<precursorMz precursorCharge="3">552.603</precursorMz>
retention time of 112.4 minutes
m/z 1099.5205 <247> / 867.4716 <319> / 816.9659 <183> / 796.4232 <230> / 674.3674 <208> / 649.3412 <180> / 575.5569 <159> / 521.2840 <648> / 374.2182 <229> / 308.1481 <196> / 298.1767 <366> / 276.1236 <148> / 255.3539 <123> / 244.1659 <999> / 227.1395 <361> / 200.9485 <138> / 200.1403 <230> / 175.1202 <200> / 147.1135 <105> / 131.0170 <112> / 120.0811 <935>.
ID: [Acetyl]-ALAMQSSEFQFAQR
Match probability: 0.99
Also possible: none found
Elemental formula: C72H110N20O23S
Monoisotopic mass: 1654.7773 Da
Bonds covered: 8 of 13
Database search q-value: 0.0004
Source protein: Ribosomal RNA processing protein 1 homolog B (Rrp1b, Q91YK2)
Protein positions: 2-15
Taxon: Mus musculus
Order taken from the database: A1-L2, M4-Q5, S6-E8, A12-Q13
Assignments:
y1	175.1202
y3	374.2182
y4	521.2840
y5	649.3412
y6	796.4232
y9	1099.5205
b2	227.1395
b3	298.1767
F immonium	120.0811

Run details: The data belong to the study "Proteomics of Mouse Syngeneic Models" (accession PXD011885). The sample material stems from Mus musculus. Digestion was done with trypsin. Spectra from Q Exactive, fragmentation method HCD.